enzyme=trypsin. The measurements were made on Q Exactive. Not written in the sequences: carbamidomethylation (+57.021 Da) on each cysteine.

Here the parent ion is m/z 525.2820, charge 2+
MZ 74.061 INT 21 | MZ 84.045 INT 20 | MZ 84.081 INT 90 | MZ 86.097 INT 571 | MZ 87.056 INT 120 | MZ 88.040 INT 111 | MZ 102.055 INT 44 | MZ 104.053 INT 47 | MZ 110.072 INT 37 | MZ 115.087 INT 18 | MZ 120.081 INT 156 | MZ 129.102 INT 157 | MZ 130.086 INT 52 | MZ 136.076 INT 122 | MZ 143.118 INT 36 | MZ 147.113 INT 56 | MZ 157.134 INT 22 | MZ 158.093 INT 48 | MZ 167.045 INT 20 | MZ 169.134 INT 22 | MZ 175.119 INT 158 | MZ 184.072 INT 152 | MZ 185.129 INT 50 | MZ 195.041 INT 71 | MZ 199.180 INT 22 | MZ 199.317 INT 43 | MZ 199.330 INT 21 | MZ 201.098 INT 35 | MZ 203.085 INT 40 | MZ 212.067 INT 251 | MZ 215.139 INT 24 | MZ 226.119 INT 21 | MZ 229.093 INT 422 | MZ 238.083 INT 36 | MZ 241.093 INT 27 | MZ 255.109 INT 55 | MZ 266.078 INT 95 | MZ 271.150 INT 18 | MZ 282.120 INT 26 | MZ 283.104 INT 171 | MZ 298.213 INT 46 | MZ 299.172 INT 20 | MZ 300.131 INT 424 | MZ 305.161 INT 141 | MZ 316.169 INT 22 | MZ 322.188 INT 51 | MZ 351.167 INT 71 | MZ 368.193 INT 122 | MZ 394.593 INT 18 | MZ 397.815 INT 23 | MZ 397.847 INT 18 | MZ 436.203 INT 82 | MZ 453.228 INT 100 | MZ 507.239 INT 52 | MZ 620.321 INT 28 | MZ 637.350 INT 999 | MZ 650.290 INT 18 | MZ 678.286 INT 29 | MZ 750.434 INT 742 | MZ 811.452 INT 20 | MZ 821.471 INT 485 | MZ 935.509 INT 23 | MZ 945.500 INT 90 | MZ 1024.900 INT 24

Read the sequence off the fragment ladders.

Neutral precursor mass: 1048.549 Da, from m/z 525.2820 at charge 2+.

y ions, from the C-terminus, starting at water plus a proton (19.018):
y1 175.119: +156.101 = R
y2 322.188: +147.069 = F
y3 453.228: +131.040 = M
y5 637.350: +184.122 = perhaps A + L/I (order unknown)
y6 750.434: +113.084 = L/I
y7 821.471: +71.037 = A
y8 935.509: +114.038 = N
Subtracting the last y ion from MH+: 114.05 = N

Take a proton (1.007) as the start and read the b series from the N-terminus:
b2 229.093: +228.086 = perhaps M + P, or N + N (order unknown)
b3 300.131: +71.038 = A

These singly charged ions give only part of the sequence: NNAL{184.122}MFR. Leu and Ile weigh the same, so both are written L.

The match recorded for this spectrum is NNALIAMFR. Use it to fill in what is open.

IA weighs 184.121, for the gap of 184.122.
Peptide mass: 1048.549 Da (calculated).

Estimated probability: 99%
Fragment matches: 175.119 (y1) | 322.188 (y2) | 453.228 (y3) | 637.350 (y5) | 750.434 (y6) | 821.471 (y7) | 935.509 (y8) | 229.093 (b2) | 300.131 (b3) | 158.093 (y1-NH3) | 305.161 (y2-NH3) | 436.203 (y3-NH3) | 507.239 (y4-NH3) | 620.321 (y5-NH3) | 212.067 (b2-NH3) | 282.120 (b3-H2O) | 283.104 (b3-NH3) | 87.056 (a1) | 201.098 (a2) | 157.134 (internal AL-CO) | 185.129 (internal AL) | 203.085 (internal AM) | 298.213 (internal ALI) | 299.172 (internal NAL) | 316.169 (internal IAM) | 86.097 (imm. L/I) | 104.053 (imm. M) | 120.081 (imm. F)